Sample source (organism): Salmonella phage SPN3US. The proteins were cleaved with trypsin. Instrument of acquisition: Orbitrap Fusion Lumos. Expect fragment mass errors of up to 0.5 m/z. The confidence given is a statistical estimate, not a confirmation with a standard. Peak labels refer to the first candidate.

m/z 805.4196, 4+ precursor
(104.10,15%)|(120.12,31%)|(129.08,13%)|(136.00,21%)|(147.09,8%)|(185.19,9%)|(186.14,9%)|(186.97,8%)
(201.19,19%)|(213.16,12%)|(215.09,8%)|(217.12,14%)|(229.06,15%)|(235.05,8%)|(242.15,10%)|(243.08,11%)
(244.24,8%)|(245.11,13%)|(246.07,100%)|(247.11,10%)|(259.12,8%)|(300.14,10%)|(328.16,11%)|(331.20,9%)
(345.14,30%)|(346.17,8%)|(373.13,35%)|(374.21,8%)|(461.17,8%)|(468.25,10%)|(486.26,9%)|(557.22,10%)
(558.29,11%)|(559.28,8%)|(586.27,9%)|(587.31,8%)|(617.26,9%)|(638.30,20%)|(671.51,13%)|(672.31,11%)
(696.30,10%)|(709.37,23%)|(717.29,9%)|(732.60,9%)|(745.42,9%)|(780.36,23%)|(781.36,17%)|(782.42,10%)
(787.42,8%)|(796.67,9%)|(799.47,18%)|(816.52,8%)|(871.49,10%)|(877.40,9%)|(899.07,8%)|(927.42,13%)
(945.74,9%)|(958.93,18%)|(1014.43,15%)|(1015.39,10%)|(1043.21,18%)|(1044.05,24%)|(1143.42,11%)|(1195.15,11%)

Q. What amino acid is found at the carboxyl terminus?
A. Lysine, K.

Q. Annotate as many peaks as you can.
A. 147.09 -> y1 +K | 331.20 -> y3 +AL | 468.25 -> y4 +H | 638.30 -> y6 +GL | 709.37 -> y7 +A | 780.36 -> y8 +A | 927.42 -> y9 +F | 1014.43 -> y10 +S | 1143.42 -> y11 +E | 816.52 -> y15²⁺ | 1195.15 -> y22²⁺ | 246.07 -> b2 +MN | 345.14 -> b3 +V | 717.29 -> b6 +PFQ | 242.15 -> y2-H2O | 243.08 -> y2-NH3 | 120.12 -> imm F | 1015.39 -> y10 iso1

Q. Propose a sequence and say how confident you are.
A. MNVPFQLADNTLDKVFLEESFAAGLHALK
Posterior probability: 99%